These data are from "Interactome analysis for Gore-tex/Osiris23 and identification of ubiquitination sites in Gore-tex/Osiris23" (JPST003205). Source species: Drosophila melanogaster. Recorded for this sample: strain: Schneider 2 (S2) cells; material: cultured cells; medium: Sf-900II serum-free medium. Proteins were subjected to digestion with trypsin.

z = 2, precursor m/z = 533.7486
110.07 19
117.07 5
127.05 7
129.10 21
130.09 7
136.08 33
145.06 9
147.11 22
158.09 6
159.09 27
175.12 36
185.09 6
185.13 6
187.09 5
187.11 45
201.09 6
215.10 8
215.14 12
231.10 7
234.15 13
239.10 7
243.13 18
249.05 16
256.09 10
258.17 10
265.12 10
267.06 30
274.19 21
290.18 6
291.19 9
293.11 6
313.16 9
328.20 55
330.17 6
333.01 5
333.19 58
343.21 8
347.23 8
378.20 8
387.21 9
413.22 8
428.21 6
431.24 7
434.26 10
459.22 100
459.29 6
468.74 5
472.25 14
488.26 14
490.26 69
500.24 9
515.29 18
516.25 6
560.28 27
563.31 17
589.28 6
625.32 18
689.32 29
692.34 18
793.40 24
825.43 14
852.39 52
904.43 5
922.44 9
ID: GSETEESLSK
Match probability: 90%
Modifications: none
Elemental formula: C42H71N11O21
Theoretical neutral mass: 1065.4826 Da
Mass error: +0.0 ppm
Explained intensity: 17%
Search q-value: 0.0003
From protein: Guanylate kinase (oya, Q9VTB3)
Position in protein: 169-178
Precursor neutral mass: 1065.483 Da
Assigned peaks:
| m/z | ion |
|---|---|
| 147.11 | y1 |
| 234.15 | y2 |
| 347.23 | y3 |
| 434.26 | y4 |
| 563.31 | y5 |
| 692.34 | y6 |
| 793.40 | y7 |
| 922.44 | y8 |
| 145.06 | b2 |
| 129.10 | y1-H2O |
| 130.09 | y1-NH3 |
| 904.43 | y8-H2O |
| 127.05 | b2-H2O |
| 256.09 | b3-H2O |
| 117.07 | a2 |